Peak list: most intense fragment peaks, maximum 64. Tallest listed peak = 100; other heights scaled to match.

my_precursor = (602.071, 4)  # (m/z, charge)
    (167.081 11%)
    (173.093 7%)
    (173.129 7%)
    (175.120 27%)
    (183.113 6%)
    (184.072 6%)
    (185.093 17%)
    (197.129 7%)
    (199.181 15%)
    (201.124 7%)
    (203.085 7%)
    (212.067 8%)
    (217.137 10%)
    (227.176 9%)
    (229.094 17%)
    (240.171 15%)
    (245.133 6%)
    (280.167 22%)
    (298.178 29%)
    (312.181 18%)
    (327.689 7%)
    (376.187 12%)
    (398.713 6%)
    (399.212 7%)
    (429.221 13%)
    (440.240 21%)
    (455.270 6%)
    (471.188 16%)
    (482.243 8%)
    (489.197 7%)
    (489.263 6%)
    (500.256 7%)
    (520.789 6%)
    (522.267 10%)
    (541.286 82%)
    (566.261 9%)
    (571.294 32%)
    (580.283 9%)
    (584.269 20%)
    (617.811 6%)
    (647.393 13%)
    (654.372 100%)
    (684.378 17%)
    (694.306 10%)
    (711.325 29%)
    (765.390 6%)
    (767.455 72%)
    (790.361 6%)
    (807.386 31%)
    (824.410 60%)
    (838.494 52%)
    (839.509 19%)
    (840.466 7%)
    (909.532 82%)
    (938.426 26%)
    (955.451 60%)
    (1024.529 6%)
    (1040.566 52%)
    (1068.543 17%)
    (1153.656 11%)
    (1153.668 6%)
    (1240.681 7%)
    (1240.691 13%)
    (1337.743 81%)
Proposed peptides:
1. NNITHMLMLPSLMAAIITQHR [99%]
Formula: C104H177N31O28S3
Explained intensity: 83%
Bond coverage: 17 of 20
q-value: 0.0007
Protein match: Glycerol-3-phosphate acyltransferase (plsB, A0ABD0BX71)
Position in protein: 611-631
Protein's organism: Enterobacter cloacae
Precursor neutral mass: 2404.255 Da
Order not fixed by the main ion series: I3-H5
Annotated peaks:
  167.081 internal-PS-18
  173.129 internal-SL-28
  175.120 y(1)
  183.113 internal-SL-18
  185.093 internal-PS
  199.181 internal-II-28
  201.124 internal-SL
  203.085 internal-MA
  212.067 b(2)-17
  217.137 internal-ML-28
  227.176 internal-II
  229.094 b(2)
  245.133 internal-ML
  280.167 y(7)^3+
  298.178 internal-LPS
  312.181 y(2)
  327.689 y(5)^2+
  429.221 internal-MLPS
  440.240 y(3)
  455.270 y(8)^2+
  500.256 internal-PSLMA
  520.789 y(9)^2+
  541.286 y(4)
  571.294 internal-PSLMAA
  580.283 b(5)
  617.811 b(11)-18^2+
  654.372 y(5)
  694.306 b(6)-17
  711.325 b(6)
  767.455 y(6)
  807.386 b(7)-17
  824.410 b(7)
  838.494 y(7)
  909.532 y(8)
  938.426 b(8)-17
  955.451 b(8)
  1040.566 y(9)
  1068.543 b(9)
  1153.656 y(10)
  1240.681 y(11)
  1337.743 y(12)

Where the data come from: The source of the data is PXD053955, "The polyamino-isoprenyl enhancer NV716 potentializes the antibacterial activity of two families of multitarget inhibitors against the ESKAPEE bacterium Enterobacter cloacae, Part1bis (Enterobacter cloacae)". Species: Enterobacter cloacae. Experimental condition: strain: ATCC 23355; material: cell lysate; extract: streptavidin enrichment of click-labelled proteins. The protein sample was treated with trypsin for digestion. Acquired on Q Exactive Plus. Peaks come from MaxQuant's processed lists, in which most multiply charged fragments are given as 1+.